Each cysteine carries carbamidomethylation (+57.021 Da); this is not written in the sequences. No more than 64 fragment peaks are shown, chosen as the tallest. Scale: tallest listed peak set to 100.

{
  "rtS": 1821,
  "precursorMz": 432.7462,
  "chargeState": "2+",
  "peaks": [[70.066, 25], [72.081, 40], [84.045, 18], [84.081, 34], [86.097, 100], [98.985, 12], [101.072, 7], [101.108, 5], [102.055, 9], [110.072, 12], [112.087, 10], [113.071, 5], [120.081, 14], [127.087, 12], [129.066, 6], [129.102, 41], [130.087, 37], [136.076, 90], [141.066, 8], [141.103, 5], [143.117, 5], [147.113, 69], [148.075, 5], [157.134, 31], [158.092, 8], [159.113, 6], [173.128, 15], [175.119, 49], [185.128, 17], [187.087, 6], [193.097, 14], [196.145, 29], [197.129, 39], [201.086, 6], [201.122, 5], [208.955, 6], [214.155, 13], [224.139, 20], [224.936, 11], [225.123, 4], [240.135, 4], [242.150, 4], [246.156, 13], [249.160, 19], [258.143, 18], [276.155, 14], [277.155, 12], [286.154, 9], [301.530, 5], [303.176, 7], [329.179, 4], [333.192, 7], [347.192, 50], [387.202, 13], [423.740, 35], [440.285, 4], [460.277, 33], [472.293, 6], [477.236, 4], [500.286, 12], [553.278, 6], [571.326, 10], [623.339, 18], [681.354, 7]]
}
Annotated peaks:
  84.045 immonium E-H2O
  84.081 immonium K-NH3
  86.097 immonium L/I
  101.072 a1+
  101.108 immonium K
  102.055 immonium E
  129.102 y1-H2O+
  130.087 y1-NH3+
  136.076 immonium Y
  147.113 y1+
  157.134 LA-CO internal
  185.128 LA internal
  201.086 AE internal
  214.155 a2+
  224.139 b2-H2O+
  225.123 b2-NH3+
  242.150 b2+
  249.160 LY-CO internal
  258.143 y2-H2O+
  276.155 y2+
  277.155 LY internal
  329.179 y3-H2O+
  347.192 y3+
  387.202 b3-H2O+
  423.740 parent-H2O++
  460.277 y4+
  477.236 YLAE internal
  500.286 b4-H2O+
  571.326 b5-H2O+
  623.339 y5+
Candidates: {"QLYLAEK": 0.99}
Chemical formula: C40H65N9O12; Theoretical neutral mass: 863.4753 Da; Error: +3.0 ppm; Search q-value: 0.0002; Order taken from the database: Q1-L2

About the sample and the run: In terms of species, the sample is from Streptomyces peucetius subsp. caesius. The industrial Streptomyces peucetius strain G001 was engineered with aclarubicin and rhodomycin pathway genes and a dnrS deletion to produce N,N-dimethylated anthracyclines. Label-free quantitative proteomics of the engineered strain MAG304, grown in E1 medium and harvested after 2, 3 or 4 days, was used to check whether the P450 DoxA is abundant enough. Enzymatic digestion was performed using trypsin. MS/MS on Q Exactive HF, fragmentation by HCD.